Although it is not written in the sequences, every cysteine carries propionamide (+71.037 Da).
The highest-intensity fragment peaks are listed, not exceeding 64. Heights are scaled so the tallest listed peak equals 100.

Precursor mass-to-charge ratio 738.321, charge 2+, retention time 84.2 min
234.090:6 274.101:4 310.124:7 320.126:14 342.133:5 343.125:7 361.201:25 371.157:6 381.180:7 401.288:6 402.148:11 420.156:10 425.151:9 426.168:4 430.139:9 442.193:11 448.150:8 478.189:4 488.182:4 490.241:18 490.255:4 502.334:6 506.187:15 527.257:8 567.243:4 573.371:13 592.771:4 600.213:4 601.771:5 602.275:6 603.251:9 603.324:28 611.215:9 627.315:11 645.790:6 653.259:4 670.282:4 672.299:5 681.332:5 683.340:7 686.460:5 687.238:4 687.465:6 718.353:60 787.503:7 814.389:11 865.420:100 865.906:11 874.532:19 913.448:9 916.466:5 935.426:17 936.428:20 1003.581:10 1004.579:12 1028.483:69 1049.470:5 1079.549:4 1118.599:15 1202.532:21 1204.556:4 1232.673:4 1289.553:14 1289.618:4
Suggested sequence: N(deam)ASCYFDIEWR
Probability: 98%
PTMs: deamidation on N1 | Molecular formula: C66H90N16O21S | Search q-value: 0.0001 | Measured neutral mass: 1474.627 Da
Labelled peaks:
ion	m/z
b3	274.101
y2	361.201
a4	420.156
int. SCY	425.151
int. YFD	426.168
b4-18	430.139
b4	448.150
y3	490.241
y8-18(2+)	592.771
int. CYFD	600.213
y8(2+)	601.771
y8(2+) 13C	602.275
y4	603.324
b5	611.215
y10-17(2+)	672.299
y5	718.353
y6	865.420
y7	1028.483
y8	1202.532
y9	1289.553

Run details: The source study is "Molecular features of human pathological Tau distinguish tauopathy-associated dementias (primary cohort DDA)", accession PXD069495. Taxon: Homo sapiens. Recorded for this sample: material: cerebral cortex; clinical group: chronic traumatic encephalopathy; extract: sarkosyl-insoluble fraction. The digest was prepared with trypsin. Mass spectrometer used: timsTOF Pro.